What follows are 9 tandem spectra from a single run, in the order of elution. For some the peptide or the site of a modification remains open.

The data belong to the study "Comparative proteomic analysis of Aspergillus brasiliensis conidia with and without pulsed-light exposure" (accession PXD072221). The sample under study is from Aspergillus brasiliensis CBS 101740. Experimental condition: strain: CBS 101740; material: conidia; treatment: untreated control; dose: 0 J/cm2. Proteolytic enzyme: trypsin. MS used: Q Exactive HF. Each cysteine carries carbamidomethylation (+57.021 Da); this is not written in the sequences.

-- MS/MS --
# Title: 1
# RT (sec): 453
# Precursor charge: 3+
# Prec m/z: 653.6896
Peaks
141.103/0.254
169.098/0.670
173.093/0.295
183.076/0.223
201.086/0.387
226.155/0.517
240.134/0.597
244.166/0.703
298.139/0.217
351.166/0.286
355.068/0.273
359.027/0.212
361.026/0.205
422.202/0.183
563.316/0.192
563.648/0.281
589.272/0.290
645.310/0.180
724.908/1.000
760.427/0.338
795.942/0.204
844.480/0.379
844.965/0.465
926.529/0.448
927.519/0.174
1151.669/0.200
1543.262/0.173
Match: EAAPAAPAEPKPAEEKKPK
How sure: 90%
Chemical formula: C87H143N23O28
Calculated mass: 1958.0473 Da
Intensity explained: 79%
Peaks accounted for: int AP-CO at 141.103 | int AP at 169.098 | a2 at 173.093 | b2-H2O at 183.076 | b2 at 201.086 | y2-H2O at 226.155 | int AAP at 240.134 | y2 at 244.166 | int PAE at 298.139 | b4-H2O at 351.166 | b5-H2O at 422.202 | y16+++ at 563.316 | y16+++ 13C at 563.648 | y13++ at 724.908 | y14++ at 760.427 | y15++ at 795.942 | y16++ at 844.480 | y8 at 926.529 | y10 at 1151.669

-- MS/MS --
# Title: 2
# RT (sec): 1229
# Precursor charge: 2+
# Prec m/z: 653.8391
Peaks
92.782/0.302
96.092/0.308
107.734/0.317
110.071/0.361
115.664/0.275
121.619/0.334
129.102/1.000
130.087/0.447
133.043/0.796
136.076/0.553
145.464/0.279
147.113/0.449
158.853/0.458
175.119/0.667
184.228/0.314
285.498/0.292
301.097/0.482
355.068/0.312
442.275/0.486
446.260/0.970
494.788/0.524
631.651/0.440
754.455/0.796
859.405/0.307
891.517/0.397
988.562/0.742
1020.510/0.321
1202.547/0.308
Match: ASCPHAQIGPLR
How sure: 90%
Chemical formula: C55H91N19O16S
Calculated mass: 1305.6612 Da
Intensity explained: 47%
Peaks accounted for: immonium H at 110.071 | immonium C(cam) at 133.043 | y1 at 175.119 | b3-H2O at 301.097 | y4 at 442.275 | y8++ at 446.260 | y9++ at 494.788 | y7 at 754.455 | y8 at 891.517 | y9 at 988.562

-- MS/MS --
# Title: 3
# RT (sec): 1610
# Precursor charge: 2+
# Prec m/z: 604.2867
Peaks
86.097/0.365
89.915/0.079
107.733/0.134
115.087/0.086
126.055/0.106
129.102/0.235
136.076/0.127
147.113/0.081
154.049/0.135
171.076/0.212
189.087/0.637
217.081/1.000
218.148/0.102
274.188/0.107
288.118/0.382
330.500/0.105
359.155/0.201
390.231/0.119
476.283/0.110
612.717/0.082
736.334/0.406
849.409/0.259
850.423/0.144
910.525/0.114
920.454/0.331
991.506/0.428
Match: DTAQSSREASR
How sure: 60%
Peaks accounted for: a2 at 189.087 | b2 at 217.081 | b3 at 288.118 | y8 at 920.454 | y9 at 991.506

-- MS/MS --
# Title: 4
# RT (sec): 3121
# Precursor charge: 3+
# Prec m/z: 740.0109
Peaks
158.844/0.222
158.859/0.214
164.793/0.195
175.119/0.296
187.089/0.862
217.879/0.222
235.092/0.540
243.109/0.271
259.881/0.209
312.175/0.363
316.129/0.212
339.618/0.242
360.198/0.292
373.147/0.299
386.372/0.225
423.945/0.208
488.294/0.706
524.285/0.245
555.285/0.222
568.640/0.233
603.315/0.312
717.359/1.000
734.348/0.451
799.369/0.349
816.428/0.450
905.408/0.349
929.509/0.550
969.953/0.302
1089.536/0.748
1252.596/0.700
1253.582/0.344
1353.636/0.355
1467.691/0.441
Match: MMQGFGVNTYCLVNDKGQR
How sure: 99%
Chemical formula: C93H148N28O29S3
Calculated mass: 2217.0129 Da
Intensity explained: 57%
Peaks accounted for: y1 at 175.119 | a2 at 235.092 | y3 at 360.198 | y4 at 488.294 | y5 at 603.315 | y6 at 717.359 | y12++ at 734.348 | y7 at 816.428 | y8 at 929.509 | y17-NH3++ at 969.953 | y9 at 1089.536 | y10 at 1252.596 | y11 at 1353.636 | y12 at 1467.691

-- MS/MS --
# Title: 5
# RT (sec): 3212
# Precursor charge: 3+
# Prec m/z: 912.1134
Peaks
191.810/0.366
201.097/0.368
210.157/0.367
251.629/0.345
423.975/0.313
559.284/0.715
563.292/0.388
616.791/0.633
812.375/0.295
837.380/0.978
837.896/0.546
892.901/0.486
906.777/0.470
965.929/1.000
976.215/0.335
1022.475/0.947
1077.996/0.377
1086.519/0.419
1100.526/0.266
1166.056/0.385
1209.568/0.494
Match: FGLSSAKLEQPSAADDSVGMWERPR
How sure: 90%
Chemical formula: C118H184N34O39S
Calculated mass: 2733.3181 Da
Intensity explained: 55%
Peaks accounted for: y9++ at 559.284 | y10++ at 616.791 | y15++ at 837.380 | y16-NH3++ at 892.901 | y17++ at 965.929 | y18++ at 1022.475 | y19-NH3++ at 1077.996 | y19++ at 1086.519 | y9-NH3 at 1100.526

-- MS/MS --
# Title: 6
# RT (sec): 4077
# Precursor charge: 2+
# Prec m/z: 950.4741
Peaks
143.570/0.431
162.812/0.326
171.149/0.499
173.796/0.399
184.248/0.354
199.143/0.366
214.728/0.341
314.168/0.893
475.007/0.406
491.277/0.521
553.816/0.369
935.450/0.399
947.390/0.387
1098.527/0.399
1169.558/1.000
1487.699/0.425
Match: VVDVGNFAYTDLDGSVTK
How sure: 90%
Chemical formula: C84H130N20O30
Calculated mass: 1898.9262 Da
Intensity explained: 60%
Peaks accounted for: a2 at 171.149 | b2 at 199.143 | b3 at 314.168 | y5 at 491.277 | y9 at 935.450 | y10 at 1098.527 | y11 at 1169.558 | y14 at 1487.699

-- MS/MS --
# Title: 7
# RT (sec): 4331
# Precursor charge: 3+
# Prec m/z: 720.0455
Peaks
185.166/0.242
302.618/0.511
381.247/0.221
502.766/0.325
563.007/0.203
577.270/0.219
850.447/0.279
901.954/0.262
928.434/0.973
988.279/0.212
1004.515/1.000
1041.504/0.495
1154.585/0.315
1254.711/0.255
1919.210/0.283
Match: LRGVEEEDILPGFVLCSPK
How sure: 60%
Peaks accounted for: int ILPG at 381.247 | y9++ at 502.766 | y7 at 850.447 | b8 at 928.434 | y9 at 1004.515 | b9 at 1041.504 | b10 at 1154.585

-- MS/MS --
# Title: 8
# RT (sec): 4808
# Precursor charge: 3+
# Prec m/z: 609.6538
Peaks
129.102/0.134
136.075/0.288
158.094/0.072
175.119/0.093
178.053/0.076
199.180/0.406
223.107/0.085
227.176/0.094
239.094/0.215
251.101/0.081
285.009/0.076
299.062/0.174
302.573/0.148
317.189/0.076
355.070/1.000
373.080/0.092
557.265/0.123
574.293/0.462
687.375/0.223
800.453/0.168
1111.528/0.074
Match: IISYAQGFM[Oxidation]LIQEAAR
How sure: 90%
Chemical formula: C82H131N21O24S
Calculated mass: 1825.9397 Da
Intensity explained: 52%
Peaks accounted for: immonium Y at 136.075 | y1-NH3 at 158.094 | y1 at 175.119 | a2 at 199.180 | int SY-CO at 223.107 | b2 at 227.176 | int SY at 251.101 | y3 at 317.189 | y5-NH3 at 557.265 | y5 at 574.293 | y6 at 687.375 | y7 at 800.453

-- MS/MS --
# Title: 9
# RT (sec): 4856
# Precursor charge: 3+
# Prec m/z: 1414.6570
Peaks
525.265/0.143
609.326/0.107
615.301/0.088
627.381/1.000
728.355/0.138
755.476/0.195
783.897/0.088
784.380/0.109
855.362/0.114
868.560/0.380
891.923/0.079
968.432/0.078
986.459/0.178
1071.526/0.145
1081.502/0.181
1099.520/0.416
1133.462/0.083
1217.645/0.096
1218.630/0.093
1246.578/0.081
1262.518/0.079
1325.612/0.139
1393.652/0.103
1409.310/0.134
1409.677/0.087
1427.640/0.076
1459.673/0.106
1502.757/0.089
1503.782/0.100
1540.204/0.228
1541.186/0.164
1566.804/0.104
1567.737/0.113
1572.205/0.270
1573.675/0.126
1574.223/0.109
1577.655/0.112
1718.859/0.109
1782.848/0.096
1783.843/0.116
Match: [Acetyl]-ASNDKGLEEIPEGQIESNYDEVTDSFDSM[Oxidation]DLKPELLR
How sure: 90%
Chemical formula: C180H281N45O71S
Calculated mass: 4240.9482 Da
Intensity explained: 65%
Peaks accounted for: int PEGQI at 525.265 | y10++ at 609.326 | y5 at 627.381 | b7 at 728.355 | y6 at 755.476 | y13++ at 783.897 | y7 at 868.560 | y15++ at 891.923 | b9-H2O at 968.432 | b9 at 986.459 | a10 at 1071.526 | b10-H2O at 1081.502 | b10 at 1099.520 | y10 at 1217.645 | b12 at 1325.612 | y13 at 1566.804 | y27++ at 1572.205 | y15-CH4SO at 1718.859 | y15 at 1782.848 | y15 13C at 1783.843